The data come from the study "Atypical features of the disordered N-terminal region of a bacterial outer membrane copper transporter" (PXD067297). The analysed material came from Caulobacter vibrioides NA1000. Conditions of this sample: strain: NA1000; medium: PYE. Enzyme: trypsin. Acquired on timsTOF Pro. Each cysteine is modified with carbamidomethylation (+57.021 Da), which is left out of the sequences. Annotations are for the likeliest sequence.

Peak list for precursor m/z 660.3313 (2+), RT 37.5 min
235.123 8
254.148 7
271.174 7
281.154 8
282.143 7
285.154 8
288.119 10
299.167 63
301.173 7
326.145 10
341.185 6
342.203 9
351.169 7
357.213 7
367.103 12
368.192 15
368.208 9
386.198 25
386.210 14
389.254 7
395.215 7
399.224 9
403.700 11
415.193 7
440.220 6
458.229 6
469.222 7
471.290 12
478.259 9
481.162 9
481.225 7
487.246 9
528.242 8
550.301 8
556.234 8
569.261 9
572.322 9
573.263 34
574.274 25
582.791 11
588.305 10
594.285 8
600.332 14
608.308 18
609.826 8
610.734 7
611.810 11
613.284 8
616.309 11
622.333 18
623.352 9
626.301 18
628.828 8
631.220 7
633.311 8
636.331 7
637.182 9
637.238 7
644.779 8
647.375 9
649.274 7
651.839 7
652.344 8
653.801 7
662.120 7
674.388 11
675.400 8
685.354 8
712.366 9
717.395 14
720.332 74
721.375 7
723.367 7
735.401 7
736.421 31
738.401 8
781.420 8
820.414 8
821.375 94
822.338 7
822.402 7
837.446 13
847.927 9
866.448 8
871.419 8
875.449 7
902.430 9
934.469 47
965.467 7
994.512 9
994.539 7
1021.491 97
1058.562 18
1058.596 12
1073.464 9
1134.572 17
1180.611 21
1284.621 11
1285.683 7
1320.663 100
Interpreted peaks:
  573.263 y5
  720.332 y6 +F
  821.375 y7 +T
  934.469 y8 +L
  1021.491 y9 +S
  1134.572 y10 +L
  299.167 b3 +NAL
  386.198 b4 +S
  600.332 b6 +LT
  556.234 y5-NH3
  282.143 b3-NH3
  368.192 b4-H2O
  271.174 a3
Interpretation: NALSLTFPDGER
Match confidence: 99%
Monoisotopic mass: 1318.6517 Da
Error: -2.8 ppm
Matched intensity: 35%
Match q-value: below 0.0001
Source protein: Metal-dependent hydrolase (CCNA_01406, A0A0H3C6G1)
Residues: 45-56
Organism: Caulobacter vibrioides
Precursor neutral mass: 1318.648 Da